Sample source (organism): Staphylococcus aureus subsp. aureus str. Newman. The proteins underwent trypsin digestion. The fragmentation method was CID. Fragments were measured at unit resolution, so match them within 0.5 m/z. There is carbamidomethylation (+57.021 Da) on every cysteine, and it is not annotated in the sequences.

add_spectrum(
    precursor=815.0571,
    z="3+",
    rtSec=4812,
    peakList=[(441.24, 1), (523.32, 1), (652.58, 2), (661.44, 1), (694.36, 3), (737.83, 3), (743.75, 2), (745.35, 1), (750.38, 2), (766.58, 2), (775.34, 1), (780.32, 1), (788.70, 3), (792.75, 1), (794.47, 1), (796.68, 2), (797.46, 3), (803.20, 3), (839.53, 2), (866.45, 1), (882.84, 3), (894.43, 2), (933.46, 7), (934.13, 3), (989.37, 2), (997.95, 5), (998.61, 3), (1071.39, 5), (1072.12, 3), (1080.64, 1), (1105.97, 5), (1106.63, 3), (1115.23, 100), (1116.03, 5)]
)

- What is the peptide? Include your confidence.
  TISFETSTSSVSK(+8.01)GESLYDTCK(+8.01) (very strong)

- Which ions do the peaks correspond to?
  y5+ = 694.36 | y16++ = 882.84 | y7+ = 894.43 | y17++ = 933.46 | y18++ = 997.95 | y20++ = 1115.23

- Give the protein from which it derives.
  Aspartate carbamoyltransferase catalytic subunit (pyrB, A6QGA1), residues 66 to 87.